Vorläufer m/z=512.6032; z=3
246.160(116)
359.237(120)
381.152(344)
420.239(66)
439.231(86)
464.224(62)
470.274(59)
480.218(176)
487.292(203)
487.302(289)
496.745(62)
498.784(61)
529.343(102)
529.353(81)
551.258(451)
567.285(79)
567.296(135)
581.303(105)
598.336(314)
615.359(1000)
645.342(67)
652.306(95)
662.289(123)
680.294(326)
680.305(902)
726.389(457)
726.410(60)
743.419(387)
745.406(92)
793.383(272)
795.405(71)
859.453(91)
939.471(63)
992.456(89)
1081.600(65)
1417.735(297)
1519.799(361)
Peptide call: DHQVAELQQQLAR (0.99)
Elemental formula: C64H106N22O22 | Monoisotopic mass: 1534.7852 Da | Bond coverage: 9 of 12 | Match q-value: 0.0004 | Observed mass: 1534.788 Da | Order taken from the database: D1-Q3, A12-R13
Fragment matches:
y2: 246.160
y3: 359.237
y4: 487.302
y5: 615.359
y6: 743.419
b3: 381.152
b4: 480.218
b5: 551.258
b6: 680.305
b7: 793.383
y4-17: 470.274
y5-17: 598.336
y6-17: 726.389
y7-17^2: 420.239
b6-18: 662.289
a6: 652.306

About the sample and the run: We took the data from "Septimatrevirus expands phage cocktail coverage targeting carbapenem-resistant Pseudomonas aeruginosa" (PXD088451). Protease used: trypsin. The mass spectrometer used for acquisition was timsTOF HT.